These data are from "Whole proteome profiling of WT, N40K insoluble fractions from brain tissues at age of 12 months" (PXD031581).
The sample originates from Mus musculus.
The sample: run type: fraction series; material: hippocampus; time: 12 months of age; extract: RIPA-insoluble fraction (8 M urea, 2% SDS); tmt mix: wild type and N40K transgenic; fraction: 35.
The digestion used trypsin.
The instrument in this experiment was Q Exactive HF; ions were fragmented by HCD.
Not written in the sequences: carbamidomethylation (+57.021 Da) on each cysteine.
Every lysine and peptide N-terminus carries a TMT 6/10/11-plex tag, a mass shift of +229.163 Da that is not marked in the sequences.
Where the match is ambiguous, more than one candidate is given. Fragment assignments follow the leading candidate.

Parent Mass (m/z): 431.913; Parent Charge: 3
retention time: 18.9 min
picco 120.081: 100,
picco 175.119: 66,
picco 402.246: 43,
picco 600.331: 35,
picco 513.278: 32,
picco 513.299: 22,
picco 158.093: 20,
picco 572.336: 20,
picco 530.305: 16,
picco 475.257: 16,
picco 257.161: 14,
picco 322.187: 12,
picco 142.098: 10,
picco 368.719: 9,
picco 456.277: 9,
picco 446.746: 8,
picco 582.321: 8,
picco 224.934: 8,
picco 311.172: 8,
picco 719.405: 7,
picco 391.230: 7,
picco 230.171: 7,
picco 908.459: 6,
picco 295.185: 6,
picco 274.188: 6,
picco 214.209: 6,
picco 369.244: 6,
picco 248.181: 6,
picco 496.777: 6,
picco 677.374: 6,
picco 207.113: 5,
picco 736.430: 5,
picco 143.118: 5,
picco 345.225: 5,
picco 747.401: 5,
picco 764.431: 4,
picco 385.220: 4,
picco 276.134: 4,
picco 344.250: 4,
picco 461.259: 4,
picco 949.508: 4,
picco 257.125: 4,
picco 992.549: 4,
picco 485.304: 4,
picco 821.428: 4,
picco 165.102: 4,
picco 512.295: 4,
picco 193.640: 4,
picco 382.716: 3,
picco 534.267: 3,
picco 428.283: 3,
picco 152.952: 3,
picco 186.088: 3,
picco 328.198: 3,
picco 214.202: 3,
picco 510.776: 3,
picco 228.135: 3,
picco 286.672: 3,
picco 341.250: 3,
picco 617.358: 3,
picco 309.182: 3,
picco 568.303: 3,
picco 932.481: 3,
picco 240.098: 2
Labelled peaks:
- 175.119: y1 +R
- 274.188: y2 +V
- 345.225: y3 +A
- 402.246: y4 +G
- 530.305: y5 +Q
- 677.374: y6 +F
- 821.428: y8 +GS
- 908.459: y9 +S
- 193.640: b1(2+) +R
- 617.358: b4 +SGS
- 309.182: b4(2+)
- 764.431: b5 +F
- 382.716: b5(2+)
- 446.746: b6(2+) +Q
- 949.508: b7 +G
- 475.257: b7(2+)
- 510.776: b8(2+) +A
- 158.093: y1-NH3
- 257.161: y2-NH3
- 328.198: y3-NH3
- 385.220: y4-NH3
- 513.278: y5-NH3
- 456.277: b2-NH3
- 513.299: b3-NH3
- 600.331: b4-NH3
- 747.401: b5-NH3
- 932.481: b7-NH3
- 736.430: a5
- 186.088: int. QG
- 228.135: int. GAV
- 257.125: int. QGA
- 276.134: int. FQ
- 120.081: imm. F
- 230.171: intact tag
Call: RSGSFQGAVR (prob. 0.99)
Theoretical neutral mass: 1292.7152 Da
Share of listed intensity explained: 73%
Bond coverage: 8 of 9
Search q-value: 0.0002
Source protein: Calcium-transporting ATPase (Atp2b3, A2ALL9)
Residues: 1123-1132
Protein's organism: Mus musculus
Order not shown by the fragments: G3-S4